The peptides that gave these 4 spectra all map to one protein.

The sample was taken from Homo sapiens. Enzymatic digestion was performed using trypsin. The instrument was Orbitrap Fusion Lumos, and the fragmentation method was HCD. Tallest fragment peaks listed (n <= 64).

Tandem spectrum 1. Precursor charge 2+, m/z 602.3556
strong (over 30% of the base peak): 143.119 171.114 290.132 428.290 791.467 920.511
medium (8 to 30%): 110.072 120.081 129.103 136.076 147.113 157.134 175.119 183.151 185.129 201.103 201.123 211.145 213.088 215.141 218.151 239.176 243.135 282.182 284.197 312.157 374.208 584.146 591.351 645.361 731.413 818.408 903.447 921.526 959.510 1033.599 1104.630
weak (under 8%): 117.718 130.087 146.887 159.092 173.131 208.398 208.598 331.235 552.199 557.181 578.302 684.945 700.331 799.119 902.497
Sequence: VALESLYPLAK (99%)
Fragment ions: y1 (147.113) | y2 (218.151) | y3 (331.235) | y4 (428.290) | y5 (591.351) | y7 (791.467) | y8 (920.511) | y9 (1033.599) | y10 (1104.630) | b2 (171.114) | b3 (284.197) | y1-H2O (129.103) | y1-NH3 (130.087) | y2-NH3 (201.123) | y8-H2O (902.497) | a2 (143.119) | int. AL-CO (157.134) | int. PL-CO (183.151) | int. AL (185.129) | int. PL (211.145) | int. LE-CO (215.141) | int. LE (243.135) | int. PLA (282.182) | int. LYP (374.208) | immonium Y (136.076)

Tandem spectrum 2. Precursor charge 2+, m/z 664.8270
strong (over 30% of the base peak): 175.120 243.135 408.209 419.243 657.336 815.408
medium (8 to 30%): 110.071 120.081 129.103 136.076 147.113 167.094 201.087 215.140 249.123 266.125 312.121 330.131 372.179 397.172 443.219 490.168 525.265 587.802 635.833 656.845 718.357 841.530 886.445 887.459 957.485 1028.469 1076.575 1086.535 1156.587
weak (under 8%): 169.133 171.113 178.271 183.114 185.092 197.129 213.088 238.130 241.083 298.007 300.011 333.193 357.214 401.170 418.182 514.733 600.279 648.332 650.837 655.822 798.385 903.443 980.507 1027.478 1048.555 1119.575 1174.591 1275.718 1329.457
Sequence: LEEAAPPSDPFR (99%)
Fragment ions: y1 (175.120) | y3 (419.243) | y6 (718.357) | y7 (815.408) | y7^2+ (408.209) | y8 (886.445) | y9 (957.485) | y10 (1086.535) | b2 (243.135) | b3 (372.179) | b4 (443.219) | y7-NH3 (798.385) | a2 (215.140) | precursor-H2O^2+ (655.822) | int. PS (185.092) | int. EA (201.087) | int. DP (213.088) | int. EEA-H2O (312.121) | int. EEA (330.131) | int. PPSD (397.172) | int. EEAA (401.170) | immonium F (120.081)

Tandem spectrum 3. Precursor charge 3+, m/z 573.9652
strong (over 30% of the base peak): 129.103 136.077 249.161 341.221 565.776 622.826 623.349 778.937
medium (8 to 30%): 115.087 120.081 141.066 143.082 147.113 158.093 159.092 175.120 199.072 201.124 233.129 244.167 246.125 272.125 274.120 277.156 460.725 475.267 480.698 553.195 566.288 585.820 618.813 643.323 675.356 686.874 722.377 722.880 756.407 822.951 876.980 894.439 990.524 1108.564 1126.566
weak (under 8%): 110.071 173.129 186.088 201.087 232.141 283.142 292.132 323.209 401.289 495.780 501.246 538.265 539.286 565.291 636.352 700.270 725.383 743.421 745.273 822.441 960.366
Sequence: AAEVLSQGAHLAAGPDGR (99%)
Fragment ions: y1 (175.120) | y2 (232.141) | y5 (501.246) | y7 (643.323) | y8 (756.407) | y13^2+ (618.813) | y14^2+ (675.356) | b2 (143.082) | b3 (272.125) | b11^2+ (539.286) | y1-NH3 (158.093) | a2 (115.087) | immonium H (110.071)

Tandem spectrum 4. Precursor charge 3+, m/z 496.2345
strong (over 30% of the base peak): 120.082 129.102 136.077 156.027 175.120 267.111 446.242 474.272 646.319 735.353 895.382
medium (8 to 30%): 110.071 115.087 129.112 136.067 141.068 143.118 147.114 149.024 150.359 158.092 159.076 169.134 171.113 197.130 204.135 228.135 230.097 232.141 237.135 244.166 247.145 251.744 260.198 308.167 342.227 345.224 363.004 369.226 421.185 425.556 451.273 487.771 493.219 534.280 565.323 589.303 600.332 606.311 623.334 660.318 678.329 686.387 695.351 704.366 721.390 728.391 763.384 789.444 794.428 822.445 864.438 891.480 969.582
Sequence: HEPGLGSYGDELGR (99%)
Fragment ions: y1 (175.120) | y2 (232.141) | y3 (345.224) | y4 (474.272) | y5 (589.303) | y6 (646.319) | b2 (267.111) | b4 (421.185) | b7 (678.329) | y1-NH3 (158.092) | b7-H2O (660.318) | int. GLG (228.135) | immonium H (110.071) | immonium Y (136.077)

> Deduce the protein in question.
Hypermethylated in cancer 1 protein (HIC1, Q14526).

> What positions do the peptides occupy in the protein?
LEEAAPPSDPFR (297-308), HEPGLGSYGDELGR (334-347), VALESLYPLAK (686-696), AAEVLSQGAHLAAGPDGR (708-725).

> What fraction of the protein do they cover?
55 of 733 residues covered (8%).